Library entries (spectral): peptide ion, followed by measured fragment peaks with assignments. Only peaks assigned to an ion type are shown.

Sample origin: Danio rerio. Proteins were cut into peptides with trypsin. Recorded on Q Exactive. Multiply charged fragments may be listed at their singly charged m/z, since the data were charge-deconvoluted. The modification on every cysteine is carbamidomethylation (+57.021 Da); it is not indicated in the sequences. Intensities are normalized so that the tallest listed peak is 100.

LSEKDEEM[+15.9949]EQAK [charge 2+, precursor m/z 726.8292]
> m=101.072;h=10 "immonium Q"
> m=102.055;h=15 "immonium E"
> m=129.102;h=100 "y1-H2O"
> m=130.086;h=16 "y1-NH3"
> m=147.113;h=37 "y1"
> m=173.128;h=24 "a2"
> m=183.113;h=9 "b2-H2O"
> m=200.139;h=8 "y2-H2O"
> m=201.123;h=19 "b2"
> m=218.149;h=36 "y2"
> m=240.134;h=27 "internal-EK-H2O"
> m=258.145;h=7 "internal-EK"
> m=312.155;h=12 "b3-H2O"
> m=329.181;h=5 "y3-NH3"
> m=346.207;h=9 "y3"
> m=475.252;h=9 "y4"
> m=562.250;h=42 "y9²⁺"
> m=573.286;h=6 "b5"
> m=622.280;h=14 "y5"
> m=702.324;h=9 "b6"
> m=717.818;h=25 "precursor-H2O²⁺"
> m=733.322;h=6 "y6-H2O"
> m=831.364;h=8 "b7"
> m=880.367;h=10 "y7"
> m=931.396;h=19 "y8-CH4SO"
> m=995.389;h=50 "y8"
> m=1123.477;h=12 "y9"
> m=1252.533;h=27 "y10"
> m=1339.556;h=40 "y11"
Posterior probability: 99%